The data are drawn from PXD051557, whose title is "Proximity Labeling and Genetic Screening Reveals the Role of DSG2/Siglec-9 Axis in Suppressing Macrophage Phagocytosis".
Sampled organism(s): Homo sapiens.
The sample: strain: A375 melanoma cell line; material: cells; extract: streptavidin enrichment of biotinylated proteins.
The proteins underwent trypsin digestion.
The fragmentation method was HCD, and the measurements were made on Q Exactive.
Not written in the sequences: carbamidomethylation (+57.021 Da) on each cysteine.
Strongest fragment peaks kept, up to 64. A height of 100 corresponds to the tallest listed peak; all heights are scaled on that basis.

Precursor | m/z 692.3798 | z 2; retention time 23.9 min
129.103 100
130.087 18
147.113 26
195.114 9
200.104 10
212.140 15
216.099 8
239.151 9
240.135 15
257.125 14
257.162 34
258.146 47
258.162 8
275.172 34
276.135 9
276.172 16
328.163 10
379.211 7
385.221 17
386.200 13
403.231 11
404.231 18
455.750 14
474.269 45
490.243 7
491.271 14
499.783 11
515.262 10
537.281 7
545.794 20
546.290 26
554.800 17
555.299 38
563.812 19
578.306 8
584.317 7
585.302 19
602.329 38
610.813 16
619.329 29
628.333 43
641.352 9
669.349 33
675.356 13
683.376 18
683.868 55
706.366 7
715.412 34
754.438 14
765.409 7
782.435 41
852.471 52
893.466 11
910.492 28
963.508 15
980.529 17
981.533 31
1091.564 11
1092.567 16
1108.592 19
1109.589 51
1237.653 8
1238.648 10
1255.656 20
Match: KFQQHIQAQQK, 0.99
Elemental formula: C61H98N20O17
Calculated mass: 1382.7419 Da
Mass error: +2.3 ppm
Matched intensity: 87%
Bond coverage: 10 of 10
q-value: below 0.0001
Taxon: Homo sapiens
Residues whose order the peaks leave open: none
Fragment matches:
| m/z | ion |
|---|---|
| 129.10 | y1-H2O |
| 130.09 | y1-NH3 |
| 147.11 | y1 |
| 200.10 | QA internal |
| 257.13 | QQ internal |
| 257.16 | y2-H2O |
| 258.15 | y2-NH3 |
| 258.16 | b2-H2O |
| 275.17 | y2 |
| 276.14 | FQ internal |
| 276.17 | b2 |
| 328.16 | QAQ internal |
| 379.21 | QHI internal |
| 385.22 | y3-H2O |
| 386.20 | y3-NH3 |
| 403.23 | y3 |
| 404.23 | b3 |
| 455.75 | b7++ |
| 474.27 | y4 |
| 491.27 | b8++ |
| 515.26 | b4-NH3 |
| 546.29 | b9-H2O++ |
| 554.80 | y9++ |
| 555.30 | b9++ |
| 585.30 | y5-NH3 |
| 602.33 | y5 |
| 610.81 | b10-NH3++ |
| 619.33 | b10++ |
| 628.33 | y10++ |
| 641.35 | a5 |
| 669.35 | b5 |
| 683.38 | p-H2O++ |
| 683.87 | p-NH3++ |
| 715.41 | y6 |
| 754.44 | a6 |
| 765.41 | b6-NH3 |
| 782.44 | b6 |
| 852.47 | y7 |
| 893.47 | b7-NH3 |
| 910.49 | b7 |
| 980.53 | y8 |
| 981.53 | b8 |
| 1092.57 | b9-NH3 |
| 1108.59 | y9 |
| 1109.59 | b9 |
| 1237.65 | b10 |
| 1238.65 | b10 13C |
| 1255.66 | y10 |